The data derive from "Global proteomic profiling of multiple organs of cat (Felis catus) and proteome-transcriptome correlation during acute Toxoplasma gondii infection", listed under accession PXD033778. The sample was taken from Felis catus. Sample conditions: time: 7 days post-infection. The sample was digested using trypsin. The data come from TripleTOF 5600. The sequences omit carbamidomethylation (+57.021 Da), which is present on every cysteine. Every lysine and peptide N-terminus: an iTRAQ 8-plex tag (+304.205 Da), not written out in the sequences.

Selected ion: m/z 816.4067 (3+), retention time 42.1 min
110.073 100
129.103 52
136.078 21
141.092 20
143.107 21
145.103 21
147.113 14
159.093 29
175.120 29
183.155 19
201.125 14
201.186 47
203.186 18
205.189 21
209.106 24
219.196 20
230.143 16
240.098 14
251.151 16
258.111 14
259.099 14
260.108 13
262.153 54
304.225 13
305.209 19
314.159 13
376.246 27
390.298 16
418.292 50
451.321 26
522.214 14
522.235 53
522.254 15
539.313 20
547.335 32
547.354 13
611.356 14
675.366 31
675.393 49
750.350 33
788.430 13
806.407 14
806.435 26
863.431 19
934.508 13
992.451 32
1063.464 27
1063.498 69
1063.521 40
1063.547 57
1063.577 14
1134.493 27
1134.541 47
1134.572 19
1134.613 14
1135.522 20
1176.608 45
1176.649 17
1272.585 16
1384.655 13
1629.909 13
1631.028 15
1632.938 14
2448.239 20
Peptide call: IEQMQELHAAEILDMESR
Estimated probability: 99%
Modified residues: only the fixed ones; Explained intensity: 46%; Bond coverage: 14 of 17; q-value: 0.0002; Protein: ELK domain-containing protein (AKAP9, A0ABI7WJN9); Residues: 2829-2846; Organism: Felis catus; Residues whose order the peaks leave open: A10-E11, L13-D14, M15-E16
Interpreted peaks: imm. H = 110.073, y1 = 175.120, int. EQ-H2O = 240.098, int. LH = 251.151, int. EQ = 258.111, int. QM = 260.108, y2 = 262.153, a1 = 390.298, b1 = 418.292, y4 = 522.235, b2 = 547.335, b3 = 675.393, y6 = 750.350, b4-H2O = 788.430, b4 = 806.435, y7 = 863.431, b5 = 934.508, y9 = 1063.498, b6 = 1063.547, y10 = 1134.541, b7 = 1176.608